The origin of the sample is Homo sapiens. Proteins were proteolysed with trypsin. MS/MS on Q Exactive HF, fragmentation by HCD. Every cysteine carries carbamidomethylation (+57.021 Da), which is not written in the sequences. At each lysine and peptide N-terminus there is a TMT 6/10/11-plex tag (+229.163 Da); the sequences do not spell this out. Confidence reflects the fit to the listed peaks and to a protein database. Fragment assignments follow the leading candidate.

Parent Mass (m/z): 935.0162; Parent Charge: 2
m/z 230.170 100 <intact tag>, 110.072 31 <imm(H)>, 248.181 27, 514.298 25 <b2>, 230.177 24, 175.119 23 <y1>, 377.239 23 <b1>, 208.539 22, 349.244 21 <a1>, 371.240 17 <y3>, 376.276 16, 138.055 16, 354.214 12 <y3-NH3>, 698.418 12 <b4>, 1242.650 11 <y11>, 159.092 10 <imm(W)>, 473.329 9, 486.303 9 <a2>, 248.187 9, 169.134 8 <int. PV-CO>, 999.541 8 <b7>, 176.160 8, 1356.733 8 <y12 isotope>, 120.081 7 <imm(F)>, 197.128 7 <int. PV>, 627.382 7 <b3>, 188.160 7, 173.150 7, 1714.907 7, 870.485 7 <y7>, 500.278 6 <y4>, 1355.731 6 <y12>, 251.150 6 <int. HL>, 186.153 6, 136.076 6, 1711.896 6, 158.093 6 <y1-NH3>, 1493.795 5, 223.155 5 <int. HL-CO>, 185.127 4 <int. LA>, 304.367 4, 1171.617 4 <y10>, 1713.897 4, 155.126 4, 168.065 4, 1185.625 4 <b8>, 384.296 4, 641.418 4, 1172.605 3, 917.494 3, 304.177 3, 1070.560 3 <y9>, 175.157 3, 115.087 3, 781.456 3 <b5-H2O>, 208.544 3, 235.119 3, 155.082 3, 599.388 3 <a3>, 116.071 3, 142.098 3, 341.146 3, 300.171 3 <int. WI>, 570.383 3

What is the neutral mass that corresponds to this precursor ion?
In daltons, 1868.018, from (m/z − 1.00728) × 2.

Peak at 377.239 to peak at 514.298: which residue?
The spacing comes out at 137.059. That corresponds to histidine (H), residue mass 137.059.

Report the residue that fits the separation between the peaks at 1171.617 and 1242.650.
The residue mass of alanine (A) is 71.037, which matches the gap of 71.033.

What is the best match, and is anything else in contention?
FHLATAEWIAEPVR [0.99]

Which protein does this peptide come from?
Large ribosomal subunit protein mL62 (MRPL58, Q14197), residues 103 to 116.

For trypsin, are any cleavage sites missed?
None present.

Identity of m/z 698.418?
It is b4 at m/z 698.418: the first 4 residues (FHLA), charge 1+.